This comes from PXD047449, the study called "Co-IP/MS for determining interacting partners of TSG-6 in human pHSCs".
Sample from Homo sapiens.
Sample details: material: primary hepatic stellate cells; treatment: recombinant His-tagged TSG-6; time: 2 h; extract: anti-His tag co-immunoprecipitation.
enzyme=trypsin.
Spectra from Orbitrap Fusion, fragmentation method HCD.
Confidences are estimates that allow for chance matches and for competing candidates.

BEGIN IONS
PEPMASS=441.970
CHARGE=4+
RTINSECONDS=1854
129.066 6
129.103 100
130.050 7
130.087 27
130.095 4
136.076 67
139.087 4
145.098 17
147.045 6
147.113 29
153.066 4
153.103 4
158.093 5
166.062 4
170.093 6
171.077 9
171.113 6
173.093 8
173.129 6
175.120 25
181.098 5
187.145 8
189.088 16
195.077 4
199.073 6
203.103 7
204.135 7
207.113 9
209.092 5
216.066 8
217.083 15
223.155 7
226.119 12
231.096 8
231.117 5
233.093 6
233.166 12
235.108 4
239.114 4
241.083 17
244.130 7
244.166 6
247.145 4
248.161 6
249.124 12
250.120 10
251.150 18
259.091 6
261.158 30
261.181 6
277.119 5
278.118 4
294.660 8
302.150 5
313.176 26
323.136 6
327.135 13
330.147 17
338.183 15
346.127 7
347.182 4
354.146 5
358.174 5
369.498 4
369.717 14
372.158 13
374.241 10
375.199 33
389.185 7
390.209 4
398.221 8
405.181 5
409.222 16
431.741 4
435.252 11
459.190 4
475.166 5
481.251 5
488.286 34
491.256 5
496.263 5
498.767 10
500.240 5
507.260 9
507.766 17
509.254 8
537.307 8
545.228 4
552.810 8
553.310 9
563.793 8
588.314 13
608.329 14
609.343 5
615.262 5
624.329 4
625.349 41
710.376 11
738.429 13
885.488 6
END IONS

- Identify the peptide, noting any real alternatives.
    NYKSEEEFIHINNK	99%

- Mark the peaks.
  129.103: y1-18
136.076: imm. Y
625.349: y5
488.286: y4
375.199: y3
261.158: y2
147.113: y1
130.087: y1-17
313.176: y5(2+)
369.717: y6(2+)
738.429: y6
250.120: a2
498.767: y8-18(2+)
398.221: int FIH
346.127: int SEE
244.130: y2-17
389.185: b3-17
885.488: y7
358.174: y3-17
475.166: int SEEE
278.118: b2

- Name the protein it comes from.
  Lysine--tRNA ligase (KARS1, Q15046), residues 162 to 175.

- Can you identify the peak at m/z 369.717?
  For m/z 369.717, the assignment is y6(2+): the last 6 residues (IHINNK), charge 2+.